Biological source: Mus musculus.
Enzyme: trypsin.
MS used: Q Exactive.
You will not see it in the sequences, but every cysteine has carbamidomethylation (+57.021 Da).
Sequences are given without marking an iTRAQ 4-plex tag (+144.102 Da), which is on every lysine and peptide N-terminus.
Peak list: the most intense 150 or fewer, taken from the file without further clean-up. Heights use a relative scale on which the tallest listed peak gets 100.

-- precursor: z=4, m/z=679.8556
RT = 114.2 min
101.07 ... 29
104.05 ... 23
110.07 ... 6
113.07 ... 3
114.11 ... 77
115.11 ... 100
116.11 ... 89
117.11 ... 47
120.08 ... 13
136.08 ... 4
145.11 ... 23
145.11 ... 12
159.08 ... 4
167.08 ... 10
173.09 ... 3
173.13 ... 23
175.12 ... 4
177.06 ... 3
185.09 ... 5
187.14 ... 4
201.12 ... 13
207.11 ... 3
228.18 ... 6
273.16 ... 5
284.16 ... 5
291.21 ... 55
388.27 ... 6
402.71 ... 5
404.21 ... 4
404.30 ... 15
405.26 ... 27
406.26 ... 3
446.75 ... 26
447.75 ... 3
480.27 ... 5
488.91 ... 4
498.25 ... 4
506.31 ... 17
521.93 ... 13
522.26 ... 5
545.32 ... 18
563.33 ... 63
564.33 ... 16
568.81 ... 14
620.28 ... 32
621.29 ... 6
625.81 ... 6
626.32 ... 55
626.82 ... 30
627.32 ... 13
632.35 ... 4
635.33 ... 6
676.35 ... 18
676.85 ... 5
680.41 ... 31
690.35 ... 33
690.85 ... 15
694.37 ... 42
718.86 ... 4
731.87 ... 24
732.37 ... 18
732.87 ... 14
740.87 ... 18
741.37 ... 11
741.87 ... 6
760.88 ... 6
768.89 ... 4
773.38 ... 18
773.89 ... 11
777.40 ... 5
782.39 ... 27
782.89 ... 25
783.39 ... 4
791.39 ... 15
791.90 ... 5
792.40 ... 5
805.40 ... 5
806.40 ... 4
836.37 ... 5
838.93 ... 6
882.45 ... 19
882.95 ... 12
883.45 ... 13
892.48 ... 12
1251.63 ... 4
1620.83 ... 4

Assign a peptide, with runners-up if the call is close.
MQTDKPFDQTTISLQMGTNK
Conf.: 99%

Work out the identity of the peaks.
101.07 = Q immonium, 104.05 = M immonium, 114.11 = reporter ion, 115.11 = reporter ion, 116.11 = reporter ion, 117.11 = reporter ion, 120.08 = F immonium, 145.11 = whole tag, 159.08 = internal-GT, 173.13 = internal-IS-28, 201.12 = internal-IS, 273.16 = y4-18^2, 291.21 = y1, 402.71 = y6-18^2, 404.21 = b2, 405.26 = y2, 406.26 = y2 isotope, 446.75 = b5^2, 506.31 = y3, 545.32 = y4-18, 563.33 = y4, 564.33 = y4 isotope, 568.81 = b7^2, 620.28 = b4, 621.29 = b4 isotope, 626.32 = b8^2, 626.82 = b8^2 isotope, 627.32 = b8^2 2nd isotope, 676.35 = y5-18, 690.35 = b9^2, 690.85 = b9^2 isotope, 694.37 = y5, 731.87 = b10-18^2, 732.37 = b10-18^2 isotope, 732.87 = b10-18^2 2nd isotope, 740.87 = b10^2, 741.37 = b10^2 isotope, 741.87 = b10^2 2nd isotope, 782.39 = b11-18^2, 782.89 = b11-18^2 isotope, 783.39 = b11-18^2 2nd isotope, 791.39 = b11^2, 791.90 = b11^2 isotope, 792.40 = b11^2 2nd isotope, 805.40 = y6-17, 806.40 = y6-17 isotope, 838.93 = b12-18^2, 882.45 = b13-18^2, 882.95 = b13-18^2 isotope, 883.45 = b13-18^2 2nd isotope, 892.48 = b5, 1251.63 = b8

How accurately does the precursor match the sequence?
m/z calculated: 679.8557. Resulting error: -0.2 ppm.

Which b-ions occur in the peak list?
b2, b4, b5, b7, b8, b9, b10 and b11.

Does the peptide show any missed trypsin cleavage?
No.